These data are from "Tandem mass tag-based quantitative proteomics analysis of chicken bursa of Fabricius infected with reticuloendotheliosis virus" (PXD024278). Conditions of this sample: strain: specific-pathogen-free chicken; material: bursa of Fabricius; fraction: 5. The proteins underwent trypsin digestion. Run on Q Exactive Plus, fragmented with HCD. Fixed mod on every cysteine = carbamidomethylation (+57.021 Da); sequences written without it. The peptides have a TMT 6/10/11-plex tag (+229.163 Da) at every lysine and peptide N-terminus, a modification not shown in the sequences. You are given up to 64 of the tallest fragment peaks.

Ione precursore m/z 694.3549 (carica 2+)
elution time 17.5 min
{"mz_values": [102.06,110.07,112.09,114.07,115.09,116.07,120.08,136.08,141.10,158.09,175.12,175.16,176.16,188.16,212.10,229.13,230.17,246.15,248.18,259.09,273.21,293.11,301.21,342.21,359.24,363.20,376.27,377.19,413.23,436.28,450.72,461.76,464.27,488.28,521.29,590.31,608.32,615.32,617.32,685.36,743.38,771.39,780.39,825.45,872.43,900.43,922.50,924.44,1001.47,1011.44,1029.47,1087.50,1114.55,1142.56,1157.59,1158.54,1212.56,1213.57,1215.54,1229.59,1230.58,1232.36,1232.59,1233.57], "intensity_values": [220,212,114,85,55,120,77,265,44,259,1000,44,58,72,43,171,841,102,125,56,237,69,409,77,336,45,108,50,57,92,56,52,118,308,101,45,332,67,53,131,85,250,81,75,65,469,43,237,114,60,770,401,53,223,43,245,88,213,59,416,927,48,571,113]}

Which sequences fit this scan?
AYGSYEELAR
P(correct): 99%

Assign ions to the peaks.
- imm(E), 102.06
- imm(R-17), 112.09
- imm(Y), 136.08
- y1-17, 158.09
- y1, 175.12
- y2-17, 229.13
- tag ion, 230.17
- y2, 246.15
- int EE, 259.09
- a1, 273.21
- int YE, 293.11
- b1, 301.21
- y3-17, 342.21
- y3, 359.24
- a2, 436.28
- b2, 464.27
- y4, 488.28
- b3, 521.29
- b4-18, 590.31
- b4, 608.32
- y5, 617.32
- prec-18^2, 685.36
- b5, 771.39
- y6, 780.39
- b6, 900.43
- y8, 924.44
- b7, 1029.47
- y9, 1087.50
- a8, 1114.55
- b8, 1142.56